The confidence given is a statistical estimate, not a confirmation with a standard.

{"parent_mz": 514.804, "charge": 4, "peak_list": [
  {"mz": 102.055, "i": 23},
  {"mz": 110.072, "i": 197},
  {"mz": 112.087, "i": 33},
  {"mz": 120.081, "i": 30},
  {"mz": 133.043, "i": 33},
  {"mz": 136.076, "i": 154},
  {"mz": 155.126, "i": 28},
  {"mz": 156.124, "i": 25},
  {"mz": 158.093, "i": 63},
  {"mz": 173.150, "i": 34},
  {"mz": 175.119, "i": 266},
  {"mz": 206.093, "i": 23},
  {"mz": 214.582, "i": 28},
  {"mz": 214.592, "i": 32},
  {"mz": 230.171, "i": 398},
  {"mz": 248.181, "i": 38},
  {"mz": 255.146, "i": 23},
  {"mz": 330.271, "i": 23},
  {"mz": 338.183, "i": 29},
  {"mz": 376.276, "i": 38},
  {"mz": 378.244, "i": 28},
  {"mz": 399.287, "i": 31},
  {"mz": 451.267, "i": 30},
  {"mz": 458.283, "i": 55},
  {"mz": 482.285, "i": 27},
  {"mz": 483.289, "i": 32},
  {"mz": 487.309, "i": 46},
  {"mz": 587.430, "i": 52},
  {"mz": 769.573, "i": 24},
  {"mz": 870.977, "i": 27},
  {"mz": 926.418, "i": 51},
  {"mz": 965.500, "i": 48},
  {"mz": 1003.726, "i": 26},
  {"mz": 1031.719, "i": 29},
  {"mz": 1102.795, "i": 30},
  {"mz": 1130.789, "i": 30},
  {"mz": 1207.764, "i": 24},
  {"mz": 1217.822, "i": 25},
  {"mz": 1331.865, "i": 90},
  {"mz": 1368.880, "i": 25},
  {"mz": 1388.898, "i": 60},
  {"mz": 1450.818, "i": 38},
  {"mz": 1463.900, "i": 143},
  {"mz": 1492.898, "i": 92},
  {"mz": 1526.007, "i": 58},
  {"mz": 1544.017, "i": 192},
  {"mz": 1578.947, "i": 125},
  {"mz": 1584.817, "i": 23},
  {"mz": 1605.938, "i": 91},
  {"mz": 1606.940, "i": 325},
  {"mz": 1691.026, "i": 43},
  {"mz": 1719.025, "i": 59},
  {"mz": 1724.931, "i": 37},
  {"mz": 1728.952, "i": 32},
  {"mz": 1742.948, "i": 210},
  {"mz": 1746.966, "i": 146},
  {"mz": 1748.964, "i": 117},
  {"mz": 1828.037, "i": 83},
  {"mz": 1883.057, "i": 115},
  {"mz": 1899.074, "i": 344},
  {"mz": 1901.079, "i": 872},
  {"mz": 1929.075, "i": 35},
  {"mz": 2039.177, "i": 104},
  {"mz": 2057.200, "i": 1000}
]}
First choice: [TMT6plex]-SK[TMT6plex]K[TMT6plex]VSNC[Carbamidomethyl]NLYR
Conf.: highly likely
Molecular formula: C81[13C]12H157N22[15N]3O24S | Theoretical neutral mass: 2055.1868 Da | Share of listed intensity explained: 22% | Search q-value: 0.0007 | From protein: Endoribonuclease Dicer (DICER1, Q9UPY3) | Taxon: Homo sapiens | Precursor neutral mass: 2055.187 Da | Order taken from the database: S1-K3, C7-N8
Fragment assignments: imm. R-NH3 (112.09), imm. C(cam) (133.04), imm. Y (136.08), y1-NH3 (158.09), y1 (175.12), whole tag (230.17), y2 (338.18), y3 (451.27), y7 (926.42), a3 (1003.73), b3 (1031.72), a4 (1102.80), b4 (1130.79), b5 (1217.82), b6 (1331.87), b8 (1605.94), a9 (1691.03), b9 (1719.03)

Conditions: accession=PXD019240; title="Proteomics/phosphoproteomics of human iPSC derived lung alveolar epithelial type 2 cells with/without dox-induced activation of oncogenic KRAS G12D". Source species: Homo sapiens. The sample: strain: iPSC line with NKX2-1 GFP and SFTPC tdTomato reporters; material: iPSC-derived alveolar epithelial type 2 cells; genotype: doxycycline-inducible KRAS G12D in AAVS1; extract: whole proteome; tmt mix: doxycycline vs vehicle. The digesting enzyme was trypsin. Acquired on Q Exactive HF-X. Fragment peaks have been charge-reduced to 1+ wherever their charge could be determined.